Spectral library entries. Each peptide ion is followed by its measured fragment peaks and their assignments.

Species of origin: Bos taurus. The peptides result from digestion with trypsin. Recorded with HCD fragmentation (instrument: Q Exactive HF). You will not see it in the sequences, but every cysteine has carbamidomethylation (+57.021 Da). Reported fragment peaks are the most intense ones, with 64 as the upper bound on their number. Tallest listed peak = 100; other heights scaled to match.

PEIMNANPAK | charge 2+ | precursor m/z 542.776
147.112	89	y1
157.097	14	?
169.096	22	int(PA)
173.129	17	?
175.118	28	?
185.165	13	?
185.975	13	?
187.108	16	?
193.097	22	?
199.107	73	a2
201.124	19	y2-NH3
204.843	13	?
217.332	100	?
218.149	38	y2
221.091	26	?
227.102	89	b2
262.149	28	?
290.113	23	?
301.776	14	?
304.126	39	?
315.202	44	y3
331.586	14	?
337.149	16	?
340.191	18	?
571.283	45	?
606.238	15	?
614.327	25	y6
662.298	22	?
663.295	50	?
745.368	29	y7
758.610	15	?
828.430	24	?
849.437	18	?
858.448	56	y8
938.445	20	b9
956.482	66	?
987.491	25	y9
1086.972	16	?
Conf.: 99%